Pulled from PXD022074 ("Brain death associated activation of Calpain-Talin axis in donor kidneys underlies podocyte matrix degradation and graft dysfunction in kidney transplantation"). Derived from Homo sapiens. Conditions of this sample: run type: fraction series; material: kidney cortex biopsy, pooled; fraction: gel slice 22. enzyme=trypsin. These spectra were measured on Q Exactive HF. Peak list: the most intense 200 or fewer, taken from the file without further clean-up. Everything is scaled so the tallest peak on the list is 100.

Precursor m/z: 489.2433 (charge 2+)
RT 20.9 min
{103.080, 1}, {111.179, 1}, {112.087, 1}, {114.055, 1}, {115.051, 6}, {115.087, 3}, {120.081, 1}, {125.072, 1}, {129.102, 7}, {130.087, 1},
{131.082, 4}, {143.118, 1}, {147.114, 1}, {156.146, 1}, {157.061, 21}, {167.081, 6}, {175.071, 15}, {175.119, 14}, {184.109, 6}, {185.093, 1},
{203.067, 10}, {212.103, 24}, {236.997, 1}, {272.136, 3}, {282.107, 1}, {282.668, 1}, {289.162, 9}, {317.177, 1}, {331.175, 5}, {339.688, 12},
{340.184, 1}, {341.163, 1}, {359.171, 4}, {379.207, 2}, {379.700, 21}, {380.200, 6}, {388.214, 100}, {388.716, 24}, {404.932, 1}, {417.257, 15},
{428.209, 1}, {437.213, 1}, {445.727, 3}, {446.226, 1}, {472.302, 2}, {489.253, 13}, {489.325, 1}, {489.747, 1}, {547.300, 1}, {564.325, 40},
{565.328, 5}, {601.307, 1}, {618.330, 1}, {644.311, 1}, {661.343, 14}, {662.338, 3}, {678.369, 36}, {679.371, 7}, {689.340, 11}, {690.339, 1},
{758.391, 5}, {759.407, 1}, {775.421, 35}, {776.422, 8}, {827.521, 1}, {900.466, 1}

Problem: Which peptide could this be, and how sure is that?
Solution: SDPNFKNR (confidence 0.99)

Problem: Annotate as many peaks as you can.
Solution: y1 +R at 175.119 | y2 +N at 289.162 | y3 +K at 417.257 | y4 +F at 564.325 | y4²⁺ at 282.668 | y5 +N at 678.369 | y5²⁺ at 339.688 | y6 +P at 775.421 | y6²⁺ at 388.214 | y7²⁺ +D at 445.727 | b2 +SD at 203.067 | y2-NH3 at 272.136 | y4-NH3 at 547.300 | y5-NH3 at 661.343 | y5-NH3²⁺ at 331.175 | y6-NH3 at 758.391 | y6-NH3²⁺ at 379.700 | y7-NH3²⁺ at 437.213 | b3-H2O at 282.107 | a2 at 175.071 | int(PN-CO) at 184.109 | int(PN) at 212.103 | int(PNF) at 359.171 | int(PNFKN) at 601.307 | imm R-NH3 at 112.087 | imm F at 120.081 | y6-NH3²⁺ isotope at 380.200 | y6²⁺ isotope at 388.716 | y7²⁺ isotope at 446.226 | y4 isotope at 565.328 | y5 isotope at 679.371 | y6 isotope at 776.422

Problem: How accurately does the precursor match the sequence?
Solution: theoretical_mz=489.2436; error=-0.6 ppm.

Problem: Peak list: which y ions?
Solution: y1, y2, y3, y4, y5, y6 and y7.

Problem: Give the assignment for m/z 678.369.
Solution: For m/z 678.369, the assignment is y5: the last 5 residues (NFKNR), charge 1+.

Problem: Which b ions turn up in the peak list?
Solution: b2.